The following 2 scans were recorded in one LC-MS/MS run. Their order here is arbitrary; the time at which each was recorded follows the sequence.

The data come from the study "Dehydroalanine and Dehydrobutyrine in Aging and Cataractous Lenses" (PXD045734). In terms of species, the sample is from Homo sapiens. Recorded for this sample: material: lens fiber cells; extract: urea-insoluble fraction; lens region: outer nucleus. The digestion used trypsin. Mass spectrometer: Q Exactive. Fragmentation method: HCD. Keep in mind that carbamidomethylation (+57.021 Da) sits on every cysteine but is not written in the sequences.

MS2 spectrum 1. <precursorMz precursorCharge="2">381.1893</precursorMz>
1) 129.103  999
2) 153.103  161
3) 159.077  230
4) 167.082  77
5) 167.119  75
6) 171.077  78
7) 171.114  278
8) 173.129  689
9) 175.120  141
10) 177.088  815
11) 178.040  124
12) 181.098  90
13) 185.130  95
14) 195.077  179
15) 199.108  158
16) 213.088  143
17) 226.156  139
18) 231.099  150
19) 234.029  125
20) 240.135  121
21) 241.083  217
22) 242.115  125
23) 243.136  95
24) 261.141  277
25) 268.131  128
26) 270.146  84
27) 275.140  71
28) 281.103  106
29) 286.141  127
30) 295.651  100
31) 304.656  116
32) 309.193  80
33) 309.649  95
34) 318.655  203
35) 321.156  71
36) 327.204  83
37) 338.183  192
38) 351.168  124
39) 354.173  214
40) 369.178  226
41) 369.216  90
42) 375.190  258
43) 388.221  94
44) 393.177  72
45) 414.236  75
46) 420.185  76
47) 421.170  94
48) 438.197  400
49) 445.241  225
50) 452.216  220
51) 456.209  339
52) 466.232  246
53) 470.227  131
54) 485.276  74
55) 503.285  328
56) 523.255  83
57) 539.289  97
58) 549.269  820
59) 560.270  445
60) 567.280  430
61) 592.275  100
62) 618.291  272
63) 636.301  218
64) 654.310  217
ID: EEKPTSA (probable, 95%)
Marked peaks: {"177.088": "y(2)", "567.280": "b(5)-H2O", "503.285": "y(5)", "375.190": "y(4)", "466.232": "b(4)-H2O", "159.077": "y(2)-H2O", "369.178": "b(3)-H2O", "654.310": "b(6)-H2O", "241.083": "b(2)-H2O", "231.099": "a(2)", "268.131": "internal PTS-H2O", "286.141": "internal PTS", "243.136": "y(5)-H2O++", "327.204": "internal KPT", "309.193": "internal KPT-H2O", "414.236": "internal KPTS", "485.276": "y(5)-H2O"}
RT (min): 9.4

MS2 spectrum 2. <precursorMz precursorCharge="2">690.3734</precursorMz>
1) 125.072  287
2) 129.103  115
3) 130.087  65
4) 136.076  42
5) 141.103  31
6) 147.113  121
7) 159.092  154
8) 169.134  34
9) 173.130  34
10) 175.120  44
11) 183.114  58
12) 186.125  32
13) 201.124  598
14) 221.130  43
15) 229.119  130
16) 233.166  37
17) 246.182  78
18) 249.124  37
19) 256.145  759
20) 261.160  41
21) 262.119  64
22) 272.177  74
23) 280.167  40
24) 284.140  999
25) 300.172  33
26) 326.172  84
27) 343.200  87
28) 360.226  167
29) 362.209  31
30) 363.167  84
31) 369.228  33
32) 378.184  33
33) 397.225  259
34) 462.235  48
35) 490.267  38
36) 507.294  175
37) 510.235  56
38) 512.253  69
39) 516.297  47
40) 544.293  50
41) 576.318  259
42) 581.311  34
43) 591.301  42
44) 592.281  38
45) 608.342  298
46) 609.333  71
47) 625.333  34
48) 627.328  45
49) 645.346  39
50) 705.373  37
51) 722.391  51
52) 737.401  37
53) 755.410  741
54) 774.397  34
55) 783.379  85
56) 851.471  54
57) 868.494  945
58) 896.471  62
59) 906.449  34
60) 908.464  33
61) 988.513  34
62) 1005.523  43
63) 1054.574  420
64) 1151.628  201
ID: N(+0.98)LPWLFTFNVK (confident, 98%)
Marked peaks: {"284.140": "internal PW", "868.494": "y(7)", "256.145": "internal PW-CO", "755.410": "y(6)", "201.124": "a(2)", "1054.574": "y(8)", "608.342": "y(5)", "397.225": "internal LPW", "576.318": "y(9)++", "1151.628": "y(9)", "507.294": "y(4)", "360.226": "y(3)", "159.092": "imm W", "229.119": "b(2)", "147.113": "y(1)", "129.103": "y(1)-H2O", "343.200": "y(3)-NH3", "363.167": "internal TFN", "326.172": "b(3)", "246.182": "y(2)", "272.177": "internal WL-CO", "512.253": "b(4)", "130.087": "y(1)-NH3", "262.119": "internal FN", "510.235": "internal FTFN", "851.471": "y(7)-NH3", "544.293": "internal PWLF", "462.235": "internal TFNV", "221.130": "internal FT-CO", "261.160": "internal LF", "490.267": "y(4)-NH3", "233.166": "internal LF-CO", "249.124": "internal FT", "737.401": "y(6)-H2O", "625.333": "b(5)", "300.172": "internal WL", "362.209": "internal LFT"}
RT (min): 57.2